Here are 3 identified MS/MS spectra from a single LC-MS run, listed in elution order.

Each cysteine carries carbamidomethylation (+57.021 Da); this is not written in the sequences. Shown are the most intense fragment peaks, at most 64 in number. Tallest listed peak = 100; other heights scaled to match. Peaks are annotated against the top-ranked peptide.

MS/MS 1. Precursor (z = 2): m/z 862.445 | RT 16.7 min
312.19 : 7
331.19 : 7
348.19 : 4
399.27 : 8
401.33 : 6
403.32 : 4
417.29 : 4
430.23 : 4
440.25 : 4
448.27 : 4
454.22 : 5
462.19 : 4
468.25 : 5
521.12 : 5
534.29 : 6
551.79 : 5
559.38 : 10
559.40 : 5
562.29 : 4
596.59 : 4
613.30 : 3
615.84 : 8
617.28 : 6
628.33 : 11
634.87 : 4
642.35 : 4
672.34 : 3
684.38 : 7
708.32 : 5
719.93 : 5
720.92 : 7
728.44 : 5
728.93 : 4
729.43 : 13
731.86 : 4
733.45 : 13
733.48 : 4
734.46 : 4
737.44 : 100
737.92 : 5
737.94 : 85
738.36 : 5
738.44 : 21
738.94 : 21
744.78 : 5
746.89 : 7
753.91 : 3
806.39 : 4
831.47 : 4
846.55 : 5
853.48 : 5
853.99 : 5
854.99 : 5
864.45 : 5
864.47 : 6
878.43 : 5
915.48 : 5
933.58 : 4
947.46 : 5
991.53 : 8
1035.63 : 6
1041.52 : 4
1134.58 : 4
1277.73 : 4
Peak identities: 401.33 y3 +LIR; 559.38 y5 +GT; 733.45 y7 +SS; 846.55 y8 +L; 933.58 y9 +S; 1277.73 y12 +DQT; 737.44 y14++ +PV; 348.19 b3 +SYP; 562.29 b5 +VD; 878.43 b8 +QTS; 991.53 b9 +L; 628.33 y6-H2O; 915.48 y9-H2O; 672.34 b6-H2O; 534.29 a5; 853.48 parent-H2O++
Top hit: SYPVDQTSLSSGTLIR
Probability: 99%
Molecular formula: C74H122N20O27
Precursor neutral mass: 1722.875 Da
Termini: one end was not made by the enzyme

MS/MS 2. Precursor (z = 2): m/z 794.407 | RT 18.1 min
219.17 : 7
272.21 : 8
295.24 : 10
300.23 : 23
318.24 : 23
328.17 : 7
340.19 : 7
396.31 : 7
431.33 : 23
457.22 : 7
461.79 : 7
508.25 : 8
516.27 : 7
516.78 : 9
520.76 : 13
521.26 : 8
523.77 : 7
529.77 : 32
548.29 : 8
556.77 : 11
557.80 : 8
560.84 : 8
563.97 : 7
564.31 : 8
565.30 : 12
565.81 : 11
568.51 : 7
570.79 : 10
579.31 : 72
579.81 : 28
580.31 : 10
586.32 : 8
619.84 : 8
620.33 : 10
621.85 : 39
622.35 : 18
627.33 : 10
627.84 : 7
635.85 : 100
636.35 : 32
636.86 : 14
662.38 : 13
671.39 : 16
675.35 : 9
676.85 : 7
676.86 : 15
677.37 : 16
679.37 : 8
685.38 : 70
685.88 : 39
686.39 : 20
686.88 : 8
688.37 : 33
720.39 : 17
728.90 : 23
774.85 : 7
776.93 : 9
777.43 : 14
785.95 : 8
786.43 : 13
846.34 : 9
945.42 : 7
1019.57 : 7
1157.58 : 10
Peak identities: 219.17 y2 +SL; 318.24 y3 +V; 431.33 y4 +L; 677.37 y6 +M[+15.9949]V; 688.37 y13++; 300.23 b3 +LVS; 529.77 b10++; 1157.58 b11 +V; 579.31 b11++; 685.38 b13++ +LV; 679.37 y13-H2O++; 396.31 b4-H2O; 272.21 a3; 635.85 b12++ or y12-H2O++; 728.90 b14++ or y14-H2O++
Top hit: LVSNGTDSHM[+15.9949]VLVSL
Probability: 98%
Molecular formula: C67H114N18O24S
Precursor neutral mass: 1586.799 Da
Termini: one end was not made by the enzyme

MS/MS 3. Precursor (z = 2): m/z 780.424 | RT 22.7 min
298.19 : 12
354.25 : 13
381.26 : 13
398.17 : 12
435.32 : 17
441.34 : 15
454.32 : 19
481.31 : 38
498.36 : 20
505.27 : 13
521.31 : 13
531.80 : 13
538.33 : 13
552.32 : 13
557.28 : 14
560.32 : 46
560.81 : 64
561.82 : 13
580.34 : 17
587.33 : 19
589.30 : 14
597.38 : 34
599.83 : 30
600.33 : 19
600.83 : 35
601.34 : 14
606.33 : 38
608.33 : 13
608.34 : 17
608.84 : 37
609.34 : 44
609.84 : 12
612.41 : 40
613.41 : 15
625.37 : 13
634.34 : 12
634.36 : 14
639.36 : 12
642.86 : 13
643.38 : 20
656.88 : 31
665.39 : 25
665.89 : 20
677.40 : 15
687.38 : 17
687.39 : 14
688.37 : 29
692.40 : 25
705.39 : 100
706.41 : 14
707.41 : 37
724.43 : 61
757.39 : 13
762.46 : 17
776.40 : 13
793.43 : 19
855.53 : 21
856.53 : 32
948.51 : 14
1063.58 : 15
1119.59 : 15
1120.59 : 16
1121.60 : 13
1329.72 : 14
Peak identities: 441.34 y4; 498.36 y5 +G; 612.41 y6 +N; 855.53 y9 +SGV; 505.27 b4; 606.33 b5 +T; 705.39 b6 +V; 948.51 b9 +SGV; 1119.59 b11 +NG; 1329.72 b13 +PL; 589.30 b5-NH3; 687.38 b6-H2O; 688.37 b6-NH3; 677.40 a6; 613.41 y6 isotope; 706.41 b6 isotope
Top hit: LNYNTVSGVNGPLVI
Probability: 99%
Molecular formula: C70H114N18O22
Precursor neutral mass: 1558.833 Da
Termini: one end was not made by the enzyme

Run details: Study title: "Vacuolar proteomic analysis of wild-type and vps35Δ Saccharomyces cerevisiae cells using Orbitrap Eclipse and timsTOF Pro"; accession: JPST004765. Species sampled: Saccharomyces cerevisiae. Vacuoles isolated from stationary-phase yeast cells; label-free LC-MS/MS acquired on Orbitrap Eclipse and timsTOF Pro for cross-validation. Sample details: strain: BY4741; material: isolated vacuoles; genotype: wild type; time: stationary phase. Enzymatic digestion was performed using trypsin. MS2 resolution: low (0.5 m/z tolerance).